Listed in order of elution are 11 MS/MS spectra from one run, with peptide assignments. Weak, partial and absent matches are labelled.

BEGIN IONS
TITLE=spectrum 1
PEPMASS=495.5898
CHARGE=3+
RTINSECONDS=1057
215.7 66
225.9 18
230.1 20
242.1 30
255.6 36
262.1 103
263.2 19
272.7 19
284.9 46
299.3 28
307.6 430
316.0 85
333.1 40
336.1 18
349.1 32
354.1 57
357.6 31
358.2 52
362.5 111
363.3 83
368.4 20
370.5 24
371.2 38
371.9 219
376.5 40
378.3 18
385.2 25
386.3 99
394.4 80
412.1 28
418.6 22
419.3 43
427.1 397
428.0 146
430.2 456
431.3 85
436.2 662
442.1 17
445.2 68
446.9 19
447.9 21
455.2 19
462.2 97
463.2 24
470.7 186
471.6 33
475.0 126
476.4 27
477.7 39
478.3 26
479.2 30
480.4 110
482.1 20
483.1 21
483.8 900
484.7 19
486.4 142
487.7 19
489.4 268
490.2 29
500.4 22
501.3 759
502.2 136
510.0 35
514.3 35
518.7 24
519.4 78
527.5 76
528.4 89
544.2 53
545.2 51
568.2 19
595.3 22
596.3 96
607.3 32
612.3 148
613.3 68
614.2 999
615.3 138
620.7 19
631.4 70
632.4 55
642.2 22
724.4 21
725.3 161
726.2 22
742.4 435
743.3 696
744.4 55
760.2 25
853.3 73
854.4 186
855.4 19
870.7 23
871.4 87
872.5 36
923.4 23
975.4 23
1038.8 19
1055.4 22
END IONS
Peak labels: nothing assigned
Best match: none found
Neutral mass: 1483.748 Da

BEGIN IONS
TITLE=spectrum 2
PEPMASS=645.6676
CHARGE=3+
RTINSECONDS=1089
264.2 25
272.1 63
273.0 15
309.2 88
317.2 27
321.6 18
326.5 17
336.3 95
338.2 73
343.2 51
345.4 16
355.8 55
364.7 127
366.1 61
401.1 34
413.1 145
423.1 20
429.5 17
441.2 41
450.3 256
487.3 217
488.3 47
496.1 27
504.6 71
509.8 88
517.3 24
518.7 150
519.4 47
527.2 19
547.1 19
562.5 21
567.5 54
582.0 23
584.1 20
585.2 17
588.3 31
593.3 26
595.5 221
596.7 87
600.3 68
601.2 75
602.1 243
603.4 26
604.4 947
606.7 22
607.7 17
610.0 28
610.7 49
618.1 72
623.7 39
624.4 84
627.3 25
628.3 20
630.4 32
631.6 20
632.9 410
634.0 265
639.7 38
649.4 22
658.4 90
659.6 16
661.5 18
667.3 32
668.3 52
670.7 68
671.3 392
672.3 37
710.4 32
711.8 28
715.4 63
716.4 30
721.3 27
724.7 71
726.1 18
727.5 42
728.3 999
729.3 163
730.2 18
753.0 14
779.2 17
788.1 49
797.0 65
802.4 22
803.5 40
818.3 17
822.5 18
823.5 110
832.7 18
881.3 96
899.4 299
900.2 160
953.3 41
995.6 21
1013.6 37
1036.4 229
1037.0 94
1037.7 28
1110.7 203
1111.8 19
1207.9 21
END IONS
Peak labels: 272.1: y2 +PR | 343.2: y3 +A | 487.3: y5 +GS | 602.1: y6 +N[Deamidated] | 715.4: y7 +L | 802.4: y8 +S | 899.4: y9 +P | 450.3: y9^2+ | 1013.6: y10 +N | 1110.7: y11 +P | 604.4: y12^2+ +P | 632.9: y13^2+ +G | 668.3: y14^2+ +A | 600.3: b5 | 671.3: b6 +A | 336.3: b6^2+ | 728.3: b7 +G | 364.7: b7^2+ | 1036.4: b10 +PPN | 518.7: b10^2+ | 595.5: y12-H2O^2+ | 710.4: b7-H2O | 509.8: b10-H2O^2+ | 658.4: b13-H2O^2+ | 823.5: b17-H2O^2+ | 413.1: y4-NH3 or b8^2+ | 488.3: y5 isotope | 672.3: b6 isotope | 716.4: y7 isotope | 729.3: b7 isotope | 900.2: y9 isotope | 1111.8: y11 isotope
Best match: [TMT6plex]-QAGGGAGPPNPSLN[Deamidated]GSAPR
Estimated probability: 95%
Formula: C78[13C]4H132N25[15N]O28
Neutral mass: 1933.981 Da
Order taken from the database: Q1-G5, G15-S16, P18-R19

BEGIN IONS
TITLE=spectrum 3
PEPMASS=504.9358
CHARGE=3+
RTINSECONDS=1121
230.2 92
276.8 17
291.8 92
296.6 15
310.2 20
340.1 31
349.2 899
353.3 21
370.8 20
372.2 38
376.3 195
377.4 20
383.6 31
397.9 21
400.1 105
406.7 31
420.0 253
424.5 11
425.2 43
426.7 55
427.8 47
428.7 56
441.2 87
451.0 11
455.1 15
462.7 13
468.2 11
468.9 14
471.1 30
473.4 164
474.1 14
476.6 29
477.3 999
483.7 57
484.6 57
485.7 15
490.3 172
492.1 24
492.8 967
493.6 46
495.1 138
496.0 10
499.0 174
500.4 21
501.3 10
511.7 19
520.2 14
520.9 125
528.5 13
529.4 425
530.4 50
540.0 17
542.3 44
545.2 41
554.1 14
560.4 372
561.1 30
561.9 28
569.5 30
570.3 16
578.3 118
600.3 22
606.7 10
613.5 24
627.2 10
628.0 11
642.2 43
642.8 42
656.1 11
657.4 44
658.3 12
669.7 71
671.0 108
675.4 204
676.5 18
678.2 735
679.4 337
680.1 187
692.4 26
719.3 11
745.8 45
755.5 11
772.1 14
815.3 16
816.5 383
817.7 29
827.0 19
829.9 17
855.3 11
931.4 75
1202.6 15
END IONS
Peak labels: 376.3: y1 +K[TMT6plex] | 473.4: y2 +P | 560.4: y3 +S | 349.2: y4^2+ +D[Cation:Na] | 406.7: y5^2+ +D | 492.8: y7^2+ +AT | 529.4: b3 +[TMT6plex]-GLE | 600.3: b4 +A | 816.5: b6 +TD | 477.3: b7^2+ +D[Cation:Na] | 520.9: b8^2+ +S | 569.5: b9^2+ +P | 542.3: y3-H2O | 499.0: parent-H2O^3+ | 377.4: y1 isotope | 530.4: b3 isotope
Best match: [TMT6plex]-GLEATDDSPK[TMT6plex] and a sodium ion in place of a proton (+21.982 Da), position not fixed by the fragments
Estimated probability: 90%
Neutral mass: 1511.786 Da

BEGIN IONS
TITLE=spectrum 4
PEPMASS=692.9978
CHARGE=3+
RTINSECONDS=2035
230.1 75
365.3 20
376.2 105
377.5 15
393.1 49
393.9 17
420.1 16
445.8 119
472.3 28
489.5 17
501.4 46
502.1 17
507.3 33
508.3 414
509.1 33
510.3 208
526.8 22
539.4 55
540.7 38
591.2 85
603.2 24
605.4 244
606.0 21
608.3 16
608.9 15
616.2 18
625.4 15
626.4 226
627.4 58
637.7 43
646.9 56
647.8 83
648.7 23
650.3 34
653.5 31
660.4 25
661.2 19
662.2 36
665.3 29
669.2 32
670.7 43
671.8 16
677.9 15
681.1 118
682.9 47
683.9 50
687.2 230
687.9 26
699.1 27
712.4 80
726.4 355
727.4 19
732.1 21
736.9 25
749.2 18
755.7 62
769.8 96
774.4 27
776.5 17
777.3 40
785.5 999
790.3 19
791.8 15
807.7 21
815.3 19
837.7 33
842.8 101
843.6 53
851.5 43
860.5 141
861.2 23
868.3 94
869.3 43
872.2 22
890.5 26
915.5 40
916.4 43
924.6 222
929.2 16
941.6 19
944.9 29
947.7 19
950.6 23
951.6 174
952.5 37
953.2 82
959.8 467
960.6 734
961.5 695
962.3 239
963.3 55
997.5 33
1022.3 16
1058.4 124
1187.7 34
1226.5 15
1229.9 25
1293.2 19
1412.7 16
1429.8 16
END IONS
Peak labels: nothing assigned
Best match: unknown
Neutral mass: 2075.972 Da

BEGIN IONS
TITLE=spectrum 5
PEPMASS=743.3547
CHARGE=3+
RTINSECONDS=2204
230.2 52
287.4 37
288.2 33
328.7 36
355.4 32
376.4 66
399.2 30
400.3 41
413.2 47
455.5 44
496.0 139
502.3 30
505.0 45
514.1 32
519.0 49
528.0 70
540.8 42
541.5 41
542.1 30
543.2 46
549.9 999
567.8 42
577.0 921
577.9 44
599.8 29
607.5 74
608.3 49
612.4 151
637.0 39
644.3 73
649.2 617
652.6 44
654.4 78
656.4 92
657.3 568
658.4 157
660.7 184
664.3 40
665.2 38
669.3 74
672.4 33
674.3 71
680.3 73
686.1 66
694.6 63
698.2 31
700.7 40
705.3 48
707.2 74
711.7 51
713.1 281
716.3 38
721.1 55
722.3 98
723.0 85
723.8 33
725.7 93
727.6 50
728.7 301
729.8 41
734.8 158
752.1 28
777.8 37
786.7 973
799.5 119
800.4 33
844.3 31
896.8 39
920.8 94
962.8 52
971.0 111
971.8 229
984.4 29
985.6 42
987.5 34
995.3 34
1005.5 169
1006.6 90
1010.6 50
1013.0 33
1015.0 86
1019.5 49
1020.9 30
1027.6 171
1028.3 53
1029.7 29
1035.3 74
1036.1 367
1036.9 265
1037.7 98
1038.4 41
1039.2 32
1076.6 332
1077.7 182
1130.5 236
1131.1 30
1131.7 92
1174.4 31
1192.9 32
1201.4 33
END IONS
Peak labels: nothing assigned
Best match: not identified
Neutral mass: 2227.042 Da

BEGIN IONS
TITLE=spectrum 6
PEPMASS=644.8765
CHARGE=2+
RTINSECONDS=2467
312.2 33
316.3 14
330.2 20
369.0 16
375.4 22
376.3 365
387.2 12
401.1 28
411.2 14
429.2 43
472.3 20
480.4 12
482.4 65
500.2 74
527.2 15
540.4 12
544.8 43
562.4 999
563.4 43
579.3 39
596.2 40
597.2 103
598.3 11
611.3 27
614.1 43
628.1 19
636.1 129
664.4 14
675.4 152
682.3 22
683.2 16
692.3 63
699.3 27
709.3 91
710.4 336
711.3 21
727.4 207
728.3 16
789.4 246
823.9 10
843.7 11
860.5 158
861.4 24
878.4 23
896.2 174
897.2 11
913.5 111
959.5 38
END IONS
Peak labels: 376.3: y1 +K[TMT6plex] | 562.4: y2 +W | 675.4: y3 +L | 789.4: y4 +N | 860.5: y5 +A | 959.5: y6 +V | 544.8: y7^2+ +E | 330.2: b3 +LSE | 429.2: b4 +V | 500.2: b5 +A | 614.1: b6 +N | 727.4: b7 +L | 913.5: b8 +W | 579.3: y8-H2O^2+ | 312.2: b3-H2O | 411.2: b4-H2O | 596.2: b6-H2O | 597.2: b6-NH3 | 709.3: b7-H2O | 710.4: b7-NH3 | 472.3: a5 | 699.3: a7 | 636.1: parent-H2O^2+ | 563.4: y2 isotope | 598.3: b6-NH3 isotope | 711.3: b7-NH3 isotope | 728.3: b7 isotope | 861.4: y5 isotope
Best match: LSEVANLWK[TMT6plex]
Estimated probability: 99%
Formula: C57[13C]4H98N13[15N]O16
Neutral mass: 1287.738 Da
Order taken from the database: L1-S2

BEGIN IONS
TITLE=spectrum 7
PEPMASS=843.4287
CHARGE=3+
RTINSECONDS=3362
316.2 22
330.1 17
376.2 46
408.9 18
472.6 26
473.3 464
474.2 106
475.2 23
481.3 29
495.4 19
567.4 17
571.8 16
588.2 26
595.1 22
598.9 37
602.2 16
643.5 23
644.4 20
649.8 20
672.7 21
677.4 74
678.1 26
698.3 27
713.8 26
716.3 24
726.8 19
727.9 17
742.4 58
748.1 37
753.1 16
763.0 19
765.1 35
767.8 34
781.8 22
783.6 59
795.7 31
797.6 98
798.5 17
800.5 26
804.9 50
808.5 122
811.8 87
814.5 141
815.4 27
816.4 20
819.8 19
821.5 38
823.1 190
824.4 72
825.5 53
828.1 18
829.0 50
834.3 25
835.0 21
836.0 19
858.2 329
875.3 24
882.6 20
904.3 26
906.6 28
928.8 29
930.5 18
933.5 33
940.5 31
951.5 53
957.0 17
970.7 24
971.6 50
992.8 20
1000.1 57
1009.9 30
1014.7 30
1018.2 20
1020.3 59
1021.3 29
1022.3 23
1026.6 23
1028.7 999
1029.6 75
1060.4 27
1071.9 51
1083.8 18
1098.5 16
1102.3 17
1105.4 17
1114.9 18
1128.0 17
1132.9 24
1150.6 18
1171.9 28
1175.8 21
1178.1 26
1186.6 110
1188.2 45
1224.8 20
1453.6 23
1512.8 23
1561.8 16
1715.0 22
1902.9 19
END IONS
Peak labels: 376.2: y1 +K[TMT6plex] | 473.3: y2 +P | 814.5: y5 +PED | 1175.8: y8 +VYV | 716.3: b5 | 677.4: b11^2+ | 808.5: b13^2+ +VY | 858.2: b14^2+ +V | 906.6: b15^2+ +P | 1028.7: b17^2+ +ED | 698.3: b5-H2O | 797.6: b6-H2O or y5-NH3 | 474.2: y2 isotope
Best match: [TMT6plex]-EQGATVLC[Carbamidomethyl]GGEVYVPEDPK[TMT6plex] with a sodium ion in place of a proton (+21.982 Da) (unlocalised)
Estimated probability: 90%
Neutral mass: 2527.264 Da

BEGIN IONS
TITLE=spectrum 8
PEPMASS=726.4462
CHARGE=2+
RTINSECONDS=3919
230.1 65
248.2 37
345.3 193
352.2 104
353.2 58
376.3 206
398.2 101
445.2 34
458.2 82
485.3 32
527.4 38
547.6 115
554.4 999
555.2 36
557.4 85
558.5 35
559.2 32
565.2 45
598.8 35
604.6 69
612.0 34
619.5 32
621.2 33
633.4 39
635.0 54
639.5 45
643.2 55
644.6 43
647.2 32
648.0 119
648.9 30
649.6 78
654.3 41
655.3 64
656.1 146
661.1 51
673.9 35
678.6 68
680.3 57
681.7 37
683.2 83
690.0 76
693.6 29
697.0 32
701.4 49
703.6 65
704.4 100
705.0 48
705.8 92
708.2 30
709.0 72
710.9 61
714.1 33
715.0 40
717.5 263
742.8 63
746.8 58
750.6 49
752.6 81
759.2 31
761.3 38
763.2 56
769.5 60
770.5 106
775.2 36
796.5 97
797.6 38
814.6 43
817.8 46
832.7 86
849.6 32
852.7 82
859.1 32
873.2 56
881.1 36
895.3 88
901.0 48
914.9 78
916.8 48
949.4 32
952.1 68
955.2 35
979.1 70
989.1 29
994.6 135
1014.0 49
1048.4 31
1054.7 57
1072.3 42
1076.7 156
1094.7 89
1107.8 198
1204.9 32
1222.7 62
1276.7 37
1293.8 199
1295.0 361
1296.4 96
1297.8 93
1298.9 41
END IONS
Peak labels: 376.3: y1 +K[TMT6plex] | 527.4: y2 +E[Cation:Na] | 796.5: y5 +LGV | 994.6: y7 +VV | 1107.8: y8 +I | 554.4: y8^2+ | 345.3: b1 +[TMT6plex]-D | 458.2: b2 +I | 557.4: b3 +V | 769.5: b5 +VL | 1076.7: b8 +GVE[Cation:Na] | 717.5: parent-H2O^2+ | 558.5: b3 isotope | 797.6: y5 isotope
Best match: [TMT6plex]-DIVVLGVEK[TMT6plex] and a sodium ion in place of a proton (+21.982 Da), position not fixed by the fragments
Estimated probability: 90%
Neutral mass: 1450.878 Da

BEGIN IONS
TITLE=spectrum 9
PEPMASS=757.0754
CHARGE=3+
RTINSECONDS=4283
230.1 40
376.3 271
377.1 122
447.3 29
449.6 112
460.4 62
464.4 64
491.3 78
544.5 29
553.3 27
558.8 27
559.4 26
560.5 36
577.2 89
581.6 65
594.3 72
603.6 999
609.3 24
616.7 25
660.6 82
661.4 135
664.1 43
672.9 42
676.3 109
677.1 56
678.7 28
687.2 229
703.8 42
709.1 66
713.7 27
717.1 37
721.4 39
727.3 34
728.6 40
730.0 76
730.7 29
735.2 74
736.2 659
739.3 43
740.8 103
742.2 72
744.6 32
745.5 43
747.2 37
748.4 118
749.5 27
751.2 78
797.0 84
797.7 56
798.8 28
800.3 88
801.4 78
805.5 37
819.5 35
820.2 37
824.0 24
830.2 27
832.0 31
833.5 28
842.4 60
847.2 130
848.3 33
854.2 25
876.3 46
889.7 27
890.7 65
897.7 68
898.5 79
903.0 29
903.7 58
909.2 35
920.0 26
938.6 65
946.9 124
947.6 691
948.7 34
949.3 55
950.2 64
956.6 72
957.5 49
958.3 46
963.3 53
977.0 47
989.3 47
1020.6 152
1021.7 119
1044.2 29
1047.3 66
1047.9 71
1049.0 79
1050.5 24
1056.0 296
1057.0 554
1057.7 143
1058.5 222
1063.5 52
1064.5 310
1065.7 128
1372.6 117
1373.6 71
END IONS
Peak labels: nothing assigned
Best match: no confident match
Neutral mass: 2268.204 Da

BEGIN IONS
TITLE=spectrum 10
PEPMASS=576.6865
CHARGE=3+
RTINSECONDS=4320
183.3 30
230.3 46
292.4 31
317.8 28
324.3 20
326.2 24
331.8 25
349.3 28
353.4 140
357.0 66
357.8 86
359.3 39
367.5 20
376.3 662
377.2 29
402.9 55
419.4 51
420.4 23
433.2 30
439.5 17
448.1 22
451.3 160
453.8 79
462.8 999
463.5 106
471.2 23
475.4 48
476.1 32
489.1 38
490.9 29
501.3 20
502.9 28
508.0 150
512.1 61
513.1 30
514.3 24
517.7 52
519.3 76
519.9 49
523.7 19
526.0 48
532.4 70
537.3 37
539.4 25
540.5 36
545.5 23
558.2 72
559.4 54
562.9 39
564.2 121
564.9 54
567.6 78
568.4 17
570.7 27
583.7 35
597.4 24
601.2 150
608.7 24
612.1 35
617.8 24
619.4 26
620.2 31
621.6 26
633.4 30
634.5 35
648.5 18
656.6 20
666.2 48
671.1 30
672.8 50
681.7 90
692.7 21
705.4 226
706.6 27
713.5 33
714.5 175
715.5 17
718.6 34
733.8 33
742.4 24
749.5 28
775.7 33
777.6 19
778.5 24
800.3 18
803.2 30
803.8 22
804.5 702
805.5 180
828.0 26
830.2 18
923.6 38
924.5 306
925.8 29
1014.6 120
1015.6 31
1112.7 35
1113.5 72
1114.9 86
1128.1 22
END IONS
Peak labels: 376.3: y1 +K[TMT6plex] | 601.2: y3 +NQ[Ammonia-loss] | 714.5: y4 +I | 357.8: y4^2+ | 924.5: y6 +PI | 462.8: y6^2+ | 471.2: b2 +[TMT6plex]-LQ | 634.5: b3 +Y | 705.4: b4 +A | 353.4: b4^2+ | 804.5: b5 +V | 451.3: b6^2+ +P | 1014.6: b7 +I | 508.0: b7^2+ | 564.2: b8^2+ +I | 377.2: y1 isotope | 715.5: y4 isotope | 805.5: b5 isotope | 1015.6: b7 isotope
Best match: [TMT6plex]-LQYAVPIINQ[Ammonia-loss]K[TMT6plex]
Estimated probability: 45%
Close rivals: [TMT6plex]-LQYAVPIIN[Ammonia-loss]QK[TMT6plex] (30%)
The fragments leave the site open.
Neutral mass: 1727.038 Da

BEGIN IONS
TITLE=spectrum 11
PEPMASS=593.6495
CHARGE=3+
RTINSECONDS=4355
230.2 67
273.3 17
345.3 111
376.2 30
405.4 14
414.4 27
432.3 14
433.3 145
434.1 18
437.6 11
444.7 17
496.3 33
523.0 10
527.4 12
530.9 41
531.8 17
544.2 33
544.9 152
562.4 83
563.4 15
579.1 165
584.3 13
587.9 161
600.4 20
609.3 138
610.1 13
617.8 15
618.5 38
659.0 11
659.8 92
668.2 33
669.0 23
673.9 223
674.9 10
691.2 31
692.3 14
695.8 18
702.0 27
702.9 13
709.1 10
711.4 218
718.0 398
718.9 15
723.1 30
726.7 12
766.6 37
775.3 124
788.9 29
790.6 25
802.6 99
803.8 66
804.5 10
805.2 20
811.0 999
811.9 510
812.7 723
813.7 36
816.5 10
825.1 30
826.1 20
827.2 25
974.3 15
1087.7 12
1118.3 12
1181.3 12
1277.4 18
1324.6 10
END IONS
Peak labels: 376.2: y1 +K[TMT6plex] | 433.3: y2 +G | 414.4: y5^2+ +NEE[Cation:Na] | 544.2: y7^2+ +LF | 668.2: y9^2+ +TF | 718.0: y10^2+ +V | 345.3: b1 +[TMT6plex]-D | 673.9: b9^2+ | 659.8: y9-NH3^2+ or y9-H2O^2+ | 587.9: parent-H2O^3+ | 434.1: y2 isotope
Best match: [TMT6plex]-DVTFLFNEEGK[TMT6plex] + a sodium ion in place of a proton (+21.982 Da) (site open)
Estimated probability: 90%
Neutral mass: 1777.927 Da

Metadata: Species listed for the study: Homo sapiens and Mus musculus. The sample: material: sorted blood reticulocytes; method: TMT multiplexed, SPS-MS3 with FAIMS; fraction: BPRP fraction 08. Enzymatic digestion was performed using trypsin. The peptide ions were fragmented by CID. Fragment m/z values are accurate only to about 0.5.